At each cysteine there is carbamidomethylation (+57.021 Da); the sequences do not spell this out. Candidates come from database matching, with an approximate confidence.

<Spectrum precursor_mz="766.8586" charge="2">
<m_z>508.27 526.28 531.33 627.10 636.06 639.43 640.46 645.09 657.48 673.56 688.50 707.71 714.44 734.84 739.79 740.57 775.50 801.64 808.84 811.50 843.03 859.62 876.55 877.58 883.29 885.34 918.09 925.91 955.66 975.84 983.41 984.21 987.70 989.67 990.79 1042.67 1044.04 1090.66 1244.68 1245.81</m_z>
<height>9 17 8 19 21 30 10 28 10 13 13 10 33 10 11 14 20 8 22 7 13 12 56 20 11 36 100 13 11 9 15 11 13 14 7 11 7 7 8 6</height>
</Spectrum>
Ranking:
- [+27.9949]-TDPTTLTDEEINR - 0.70
- T[+27.9949]DPTTLTDEEINR - 0.10
Fragment annotation (top candidate):
526.28,b_5-H2O
531.33,y_4
639.43,b_6-H2O
640.46,b_6-H2O 13C
645.09,y_11²⁺
657.48,b_6
740.57,b_7-H2O
775.50,y_6
876.55,y_7
877.58,y_7 13C
989.67,y_8
990.79,y_8 13C
1090.66,y_9
1244.68,b_11
1245.81,b_11 13C

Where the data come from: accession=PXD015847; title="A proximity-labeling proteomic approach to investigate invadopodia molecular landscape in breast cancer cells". The biological material was derived from Homo sapiens. The proteins were cleaved with trypsin. Spectra from LTQ Orbitrap Velos. Low-resolution MS/MS; allow 0.5 m/z on fragment masses.